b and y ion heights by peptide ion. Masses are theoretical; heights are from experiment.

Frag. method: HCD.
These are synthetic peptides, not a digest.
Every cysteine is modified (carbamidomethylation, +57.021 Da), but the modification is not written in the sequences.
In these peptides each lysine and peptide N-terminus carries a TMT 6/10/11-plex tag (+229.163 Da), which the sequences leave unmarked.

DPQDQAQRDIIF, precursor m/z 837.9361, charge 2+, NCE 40
BEGIN PEAKS
[345.197] 100 [b1]
[685.335] 32 [b4]
[642.312] 27 [b9^2]
[1330.675] 20 [y11]
[990.537] 16 [y8]
[570.308] 10 [b3]
[813.394] 9 [b5]
[884.431] 7 [b6]
[698.855] 5 [b10^2]
[584.799] 4 [b8^2]
[663.382] 4 [y5]
[1012.490] 3 [b7]
[279.170] 2 [y2]
[442.250] 2 [b2]
[862.478] 2 [y7]
[1105.564] 2 [y9]
[166.086] 1 [y1]
END PEAKS

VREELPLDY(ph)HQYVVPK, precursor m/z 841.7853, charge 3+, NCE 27
BEGIN PEAKS
[473.328] 100 [y2]
[845.414] 74 [b11^2]
[1026.014] 43 [b14^2]
[926.945] 37 [b12^2]
[671.842] 36 [y8^2]
[572.397] 34 [y3]
[976.479] 32 [b13^2]
[671.465] 31 [y4]
[781.384] 26 [b10^2]
[591.340] 24 [b8^2]
[1181.673] 17 [b8]
[856.509] 16 [b5]
[712.855] 9 [b9^2]
[376.276] 7 [y1]
[550.327] 7 [y7^2]
[743.425] 7 [b4]
[890.965] 7 [y12^2]
[428.758] 3 [b5^2]
[485.340] 3 [b2]
[533.827] 3 [b7^2]
[729.355] 3 [y9^2]
[1020.008] 3 [y14^2]
[1342.676] 3 [y8]
[1424.702] 3 [b9]
[1561.761] 3 [b10]
[329.239] 2 [b1]
[1066.646] 2 [b7]
[1667.840] 2 [y11]
END PEAKS

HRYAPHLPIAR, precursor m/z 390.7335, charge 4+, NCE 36
BEGIN PEAKS
[456.293] 100 [y4]
[427.745] 61 [b5^2]
[379.219] 48 [b4^2]
[496.275] 37 [b6^2]
[175.119] 35 [y1]
[359.240] 33 [y3]
[228.650] 26 [y4^2]
[246.156] 22 [y2]
[262.169] 16 [b2^2]
[343.700] 11 [b3^2]
[757.431] 9 [b4]
[854.483] 8 [b5]
[367.229] 7 [b1]
[569.377] 4 [y5]
[253.148] 3 [b4^3]
[331.186] 3 [b6^3]
[523.330] 3 [b2]
[686.394] 3 [b3]
[991.542] 1 [b6]
END PEAKS

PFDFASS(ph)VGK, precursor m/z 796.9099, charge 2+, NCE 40
BEGIN PEAKS
[589.318] 100 [b3]
[376.276] 51 [y1]
[433.297] 31 [y2]
[807.424] 25 [b5]
[736.387] 24 [b4]
[532.366] 16 [y3]
[474.291] 6 [b2]
[894.456] 5 [b6]
END PEAKS

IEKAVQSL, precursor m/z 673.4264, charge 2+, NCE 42
BEGIN PEAKS
[450.800] 100 [b4^2]
[500.334] 55 [b5^2]
[343.254] 54 [b1]
[472.297] 45 [b2]
[564.363] 43 [b6^2]
[132.102] 11 [y1]
[1003.599] 10 [y7]
[219.134] 9 [y2]
[607.879] 9 [b7^2]
[829.555] 8 [b3]
[900.592] 8 [b4]
[874.556] 7 [y6]
[347.193] 3 [y3]
[999.660] 3 [b5]
END PEAKS

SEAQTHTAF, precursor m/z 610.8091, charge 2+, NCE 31
BEGIN PEAKS
[492.751] 100 [b7^2]
[746.388] 64 [b5]
[442.227] 63 [b6^2]
[645.341] 39 [b4]
[528.270] 37 [b8^2]
[517.282] 12 [b3]
[475.230] 11 [y4]
[446.245] 8 [b2]
[883.447] 8 [b6]
[166.086] 4 [y1]
[237.123] 2 [y2]
[317.202] 2 [b1]
[338.171] 2 [y3]
[576.278] 2 [y5]
END PEAKS

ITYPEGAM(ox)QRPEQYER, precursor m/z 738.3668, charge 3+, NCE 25
BEGIN PEAKS
[690.820] 100 [y11^2]
[1019.991] 92 [b15^2]
[175.119] 83 [y1]
[833.461] 66 [b5]
[935.923] 66 [y15^2]
[343.254] 44 [b1]
[809.908] 40 [b12^2]
[821.379] 38 [y6]
[607.365] 31 [b3]
[696.861] 30 [b10^2]
[595.283] 25 [y4]
[803.868] 25 [y13^2]
[873.938] 19 [b13^2]
[955.469] 16 [b14^2]
[444.302] 15 [b2]
[885.399] 15 [y14^2]
[890.482] 13 [b6]
[961.519] 13 [b7]
[704.418] 7 [b4]
[553.273] 6 [y8^2]
END PEAKS

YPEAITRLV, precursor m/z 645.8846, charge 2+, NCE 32
BEGIN PEAKS
[393.234] 100 [b1]
[898.536] 92 [y8]
[530.803] 41 [b7^2]
[672.440] 23 [y6]
[619.329] 19 [b3]
[690.366] 19 [b4]
[803.450] 19 [b5]
[587.345] 13 [b8^2]
[231.170] 11 [y2]
[449.771] 5 [y8^2]
[801.483] 5 [y7]
[488.319] 4 [y4]
[904.498] 3 [b6]
[387.271] 2 [y3]
[490.286] 2 [b2]
[601.403] 2 [y5]
END PEAKS